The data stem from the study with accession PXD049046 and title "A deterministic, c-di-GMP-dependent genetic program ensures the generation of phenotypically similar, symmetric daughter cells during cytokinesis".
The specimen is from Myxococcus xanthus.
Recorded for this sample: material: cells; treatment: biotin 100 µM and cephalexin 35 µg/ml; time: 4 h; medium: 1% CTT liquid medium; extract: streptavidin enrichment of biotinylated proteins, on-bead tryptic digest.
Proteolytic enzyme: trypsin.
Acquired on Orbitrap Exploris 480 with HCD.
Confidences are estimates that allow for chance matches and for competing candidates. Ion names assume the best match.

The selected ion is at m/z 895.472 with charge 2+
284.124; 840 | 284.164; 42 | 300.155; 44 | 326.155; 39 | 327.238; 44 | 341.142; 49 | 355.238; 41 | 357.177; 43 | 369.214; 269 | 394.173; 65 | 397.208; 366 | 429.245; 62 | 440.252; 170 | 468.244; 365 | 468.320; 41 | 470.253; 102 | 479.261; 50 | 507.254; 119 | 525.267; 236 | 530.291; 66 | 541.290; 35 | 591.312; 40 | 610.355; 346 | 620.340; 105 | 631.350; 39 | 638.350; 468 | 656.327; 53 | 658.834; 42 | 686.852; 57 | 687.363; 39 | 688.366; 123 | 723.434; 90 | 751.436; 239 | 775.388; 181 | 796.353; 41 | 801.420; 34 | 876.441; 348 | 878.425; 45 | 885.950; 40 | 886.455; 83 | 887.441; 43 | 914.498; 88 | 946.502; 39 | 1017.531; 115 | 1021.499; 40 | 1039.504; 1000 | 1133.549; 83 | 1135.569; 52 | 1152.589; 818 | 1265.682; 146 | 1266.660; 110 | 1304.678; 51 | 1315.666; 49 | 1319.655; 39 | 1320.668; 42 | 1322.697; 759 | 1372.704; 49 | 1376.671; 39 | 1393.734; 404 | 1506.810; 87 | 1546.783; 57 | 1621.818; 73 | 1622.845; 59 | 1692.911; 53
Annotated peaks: 429.245 [y_4+], 530.291 [y_5+], 688.366 [y_7+], 775.388 [y_8+], 876.441 [y_9+], 1039.504 [y_10+], 1152.589 [y_11+], 1265.682 [y_12+], 1322.697 [y_13+], 1393.734 [y_14+], 1506.810 [y_15+], 284.124 [b_3+], 397.208 [b_4+], 468.244 [b_5+], 525.267 [b_6+], 638.350 [b_7+], 751.436 [b_8+], 914.498 [b_9+], 1546.783 [b_16+], 1021.499 [y_10-H2O+], 1135.569 [y_11-NH3+], 1304.678 [y_13-H2O+], 507.254 [b_6-H2O+], 620.340 [b_7-H2O+], 369.214 [a_4+], 440.252 [a_5+], 610.355 [a_7+], 723.434 [a_8+], 886.455 [parent-H2O++], 300.155 [int. ADL], 357.177 [int. DLAG]
Likeliest peptide: PADLAGLIYTSGTTGQPK
P(correct): 0.99
Mods: none; Molecular formula: C79H128N20O27; Calculated monoisotopic mass: 1788.9258 Da; Cleavages seen: 12 of 17; Protein match: Long-chain-fatty-acid--CoA ligase (MXAN_2536, Q1D9B8); Taxon: Myxococcus xanthus; Neutral mass: 1788.929 Da; Residues whose order the peaks leave open: P1-D3, G12-T13, G15-Q16, P17-K18